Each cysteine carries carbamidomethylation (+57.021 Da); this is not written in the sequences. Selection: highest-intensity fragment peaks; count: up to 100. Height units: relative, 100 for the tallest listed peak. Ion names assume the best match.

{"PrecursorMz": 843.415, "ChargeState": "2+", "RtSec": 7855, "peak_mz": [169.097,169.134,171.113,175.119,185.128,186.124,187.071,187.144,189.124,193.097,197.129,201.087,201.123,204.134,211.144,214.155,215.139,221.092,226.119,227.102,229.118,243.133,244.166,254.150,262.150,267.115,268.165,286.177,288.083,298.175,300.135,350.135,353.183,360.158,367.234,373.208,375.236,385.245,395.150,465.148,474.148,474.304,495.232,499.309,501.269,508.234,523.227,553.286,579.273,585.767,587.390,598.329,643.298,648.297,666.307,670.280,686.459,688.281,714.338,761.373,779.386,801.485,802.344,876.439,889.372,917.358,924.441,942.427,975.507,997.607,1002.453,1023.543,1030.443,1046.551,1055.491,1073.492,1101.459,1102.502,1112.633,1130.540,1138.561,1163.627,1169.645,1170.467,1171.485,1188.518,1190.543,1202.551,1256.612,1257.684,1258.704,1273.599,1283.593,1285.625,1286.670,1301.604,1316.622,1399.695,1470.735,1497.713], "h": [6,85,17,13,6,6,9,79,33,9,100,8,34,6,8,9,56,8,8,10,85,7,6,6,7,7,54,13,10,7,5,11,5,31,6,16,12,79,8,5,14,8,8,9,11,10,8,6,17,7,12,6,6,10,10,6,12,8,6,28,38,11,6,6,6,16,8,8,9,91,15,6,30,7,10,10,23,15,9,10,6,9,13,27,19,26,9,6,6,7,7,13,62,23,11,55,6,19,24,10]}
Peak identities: 189.124 = y2 +AV, 385.245 = y4 +PV, 1163.627 = y11, 229.118 = b2 +VE, 360.158 = b3 +M, 523.227 = b4 +Y, 917.358 = b7 +PCH, 1030.443 = b8 +I, 1188.518 = b10 +AS, 1301.604 = b11 +L, 1497.713 = b13 +PV, 171.113 = y2-H2O, 367.234 = y4-H2O, 1283.593 = b11-H2O, 201.123 = a2, 889.372 = a7, 1002.453 = a8, 1273.599 = a11, 268.165 = int PVA, 298.175 = int SLP, 395.150 = int PCH, 508.234 = int PCHI, 579.273 = int PCHIA, 666.307 = int PCHIAS
Sequences that fit:
1. VEMYPCHIASLPVAV	0.90
Molecular formula: C76H120N18O21S2 | Matched intensity: 36% | Cleavages seen: 8 of 14 | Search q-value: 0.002 | Neutral mass: 1684.815 Da

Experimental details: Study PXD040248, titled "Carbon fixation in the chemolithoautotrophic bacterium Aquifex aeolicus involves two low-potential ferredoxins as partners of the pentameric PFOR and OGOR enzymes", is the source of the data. Organism(s): Aquifex aeolicus. Sample details: strain: VF5; material: cells; medium: SME mineral medium with thiosulfate under H2/CO2; time: late exponential phase; extract: total protein extract (5% SDS), S-Trap digestion. Protein cleavage by trypsin. The mass spectrometer used was Q Exactive, with HCD as the fragmentation method.